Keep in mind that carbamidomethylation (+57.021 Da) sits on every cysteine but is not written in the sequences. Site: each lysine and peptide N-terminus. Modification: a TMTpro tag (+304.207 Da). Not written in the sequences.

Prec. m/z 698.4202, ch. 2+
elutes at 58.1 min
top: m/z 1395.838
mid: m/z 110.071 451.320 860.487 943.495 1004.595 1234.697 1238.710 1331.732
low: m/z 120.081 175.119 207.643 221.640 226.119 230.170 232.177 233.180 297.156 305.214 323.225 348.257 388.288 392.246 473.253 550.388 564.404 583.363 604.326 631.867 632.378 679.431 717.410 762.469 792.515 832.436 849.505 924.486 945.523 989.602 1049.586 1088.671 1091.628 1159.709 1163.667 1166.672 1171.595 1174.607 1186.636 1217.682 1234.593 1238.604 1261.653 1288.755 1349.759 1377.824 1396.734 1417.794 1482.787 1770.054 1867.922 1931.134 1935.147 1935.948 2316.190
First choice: SPDLDLK
Match confidence: 0.95
Mods: only the fixed ones | Formula: C50[13C]14H108N10[15N]4O19 | Monoisotopic mass: 1394.8266 Da | Precursor error: -0.6 ppm | Share of listed intensity explained: 41% | Species: Rattus norvegicus | Measured neutral mass: 1394.826 Da
Interpreted peaks:
1395.838 precursor
451.320 y1
1004.595 y6
392.246 b1
832.436 b5
564.404 y2
305.214 whole tag
792.515 y4
604.326 b3
945.523 b6
679.431 y3
717.410 b4

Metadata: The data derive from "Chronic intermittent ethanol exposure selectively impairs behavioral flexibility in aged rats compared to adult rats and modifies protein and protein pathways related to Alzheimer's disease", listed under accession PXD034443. Species: Rattus norvegicus. Experimental condition: material: hippocampus; time: aged (70 weeks old at start); tmt mix: ethanol gavage and water gavage rats; fraction: 23. Proteolytic enzyme: trypsin. Analysis was carried out on Q Exactive HF.